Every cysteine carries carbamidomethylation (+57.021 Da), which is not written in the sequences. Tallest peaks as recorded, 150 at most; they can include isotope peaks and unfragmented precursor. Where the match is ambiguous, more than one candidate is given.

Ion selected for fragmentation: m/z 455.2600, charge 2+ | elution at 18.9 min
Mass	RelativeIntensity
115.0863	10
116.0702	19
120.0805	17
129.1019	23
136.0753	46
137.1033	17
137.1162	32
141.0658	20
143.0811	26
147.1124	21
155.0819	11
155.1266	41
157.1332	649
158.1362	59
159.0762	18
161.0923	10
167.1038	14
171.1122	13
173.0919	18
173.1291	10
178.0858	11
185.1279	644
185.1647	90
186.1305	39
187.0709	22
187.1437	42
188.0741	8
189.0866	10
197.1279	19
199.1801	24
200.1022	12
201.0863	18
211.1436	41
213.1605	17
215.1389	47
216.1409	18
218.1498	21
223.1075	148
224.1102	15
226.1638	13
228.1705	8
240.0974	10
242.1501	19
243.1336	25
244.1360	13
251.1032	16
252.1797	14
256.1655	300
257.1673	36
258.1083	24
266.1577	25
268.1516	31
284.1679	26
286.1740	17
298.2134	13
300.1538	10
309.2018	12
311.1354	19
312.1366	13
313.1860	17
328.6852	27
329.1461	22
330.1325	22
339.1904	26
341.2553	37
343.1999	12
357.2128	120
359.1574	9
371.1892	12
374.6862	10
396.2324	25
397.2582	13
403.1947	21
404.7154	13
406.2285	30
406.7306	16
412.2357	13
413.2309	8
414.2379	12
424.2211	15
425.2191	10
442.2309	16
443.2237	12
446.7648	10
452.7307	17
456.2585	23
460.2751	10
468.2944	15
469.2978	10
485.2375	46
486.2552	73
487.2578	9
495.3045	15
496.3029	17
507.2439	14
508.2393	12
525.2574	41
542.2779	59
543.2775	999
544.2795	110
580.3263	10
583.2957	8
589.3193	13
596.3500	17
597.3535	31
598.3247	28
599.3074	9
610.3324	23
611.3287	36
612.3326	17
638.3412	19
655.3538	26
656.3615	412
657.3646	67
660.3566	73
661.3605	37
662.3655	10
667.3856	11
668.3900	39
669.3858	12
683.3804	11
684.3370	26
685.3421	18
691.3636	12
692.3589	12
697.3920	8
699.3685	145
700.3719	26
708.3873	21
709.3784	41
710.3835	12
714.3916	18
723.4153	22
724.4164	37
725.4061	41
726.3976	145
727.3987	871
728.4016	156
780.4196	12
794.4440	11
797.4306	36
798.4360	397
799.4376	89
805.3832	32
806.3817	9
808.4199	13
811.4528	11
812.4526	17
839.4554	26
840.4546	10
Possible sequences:
#1 ALEQALEK[Label:13C(6)15N(2)] (secure)
Modifications: a heavy SILAC label on K8
Chemical formula: C33[13C]6H68N8[15N]2O14
Calculated monoisotopic mass: 908.5058 Da
Error: -0.4 ppm
From protein: Aminopeptidase N (ANPEP, P15144)
Peak assignments: a2 at 157.13; b2 at 185.13; a2 iso1 at 158.14; y1 at 155.13; y6 at 725.41; b2 iso1 at 186.13; y1-H2O at 137.12; y2 at 284.17; y2-H2O at 266.16; int(EQA) at 329.15; int(EQA-H2O) at 311.14; y5 at 596.35; int(QAL) at 313.19; a3 at 286.17; b4 at 442.23; y4 at 468.29; b4-H2O at 424.22; y3 at 397.26; a4 at 414.24; y4 iso1 at 469.30

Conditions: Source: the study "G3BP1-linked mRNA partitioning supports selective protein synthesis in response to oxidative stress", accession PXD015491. Species: Homo sapiens. Digestion of the proteins employed trypsin. Spectra from Orbitrap Fusion Lumos, fragmentation method HCD.